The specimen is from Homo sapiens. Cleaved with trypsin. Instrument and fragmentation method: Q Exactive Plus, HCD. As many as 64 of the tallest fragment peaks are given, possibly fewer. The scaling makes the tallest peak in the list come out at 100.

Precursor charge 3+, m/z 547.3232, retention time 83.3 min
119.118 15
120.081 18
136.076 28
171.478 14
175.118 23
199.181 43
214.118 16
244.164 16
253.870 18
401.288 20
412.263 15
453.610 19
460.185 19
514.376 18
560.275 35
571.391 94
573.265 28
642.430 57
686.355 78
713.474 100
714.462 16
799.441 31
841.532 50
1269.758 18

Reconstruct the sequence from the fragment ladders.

Precursor m/z 547.3232 at 3+ works out to 1638.948 Da neutral mass.

y ions read from the C-terminal end; the starting point is water plus a proton (19.018):
y1 175.118: +156.100 = R
y3 401.288: +226.170 = maybe L/I + L/I
y4 514.376: +113.088 = L/I
y5 571.391: +57.015 = G
y6 642.430: +71.039 = A
y7 713.474: +71.044 = A
y8 841.532: +128.058 = Q
From the last y ion to the intact peptide (MH+): 798.42 = residues not identified by this step

The b ions, taken from the N-terminus, build up from a proton (1.007):
b? 573.265: +572.258 = residues not identified by this step
b? 686.355: +113.090 = L/I
b? 799.441: +113.086 = L/I

Together the steps give <gap 572.258>LLQAAGL<gap 226.170>R, with each open stretch written as its mass. Read L as L or I.

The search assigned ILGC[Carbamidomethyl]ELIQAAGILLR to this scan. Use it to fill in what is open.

572.258 Da is ILGC[Carbamidomethyl]E, whose residues add up to 572.263.
226.170 Da is LL, whose residues add up to 226.168.
Total: 1638.949 Da calculated, 1638.948 Da from the precursor.

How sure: 0.99
What each peak is: 175.118 (y1), 401.288 (y3), 514.376 (y4), 571.391 (y5), 642.430 (y6), 713.474 (y7), 841.532 (y8), 573.265 (b5), 686.355 (b6), 799.441 (b7), 199.181 (a2), 460.185 (int. LGC[Carbamidomethyl]E)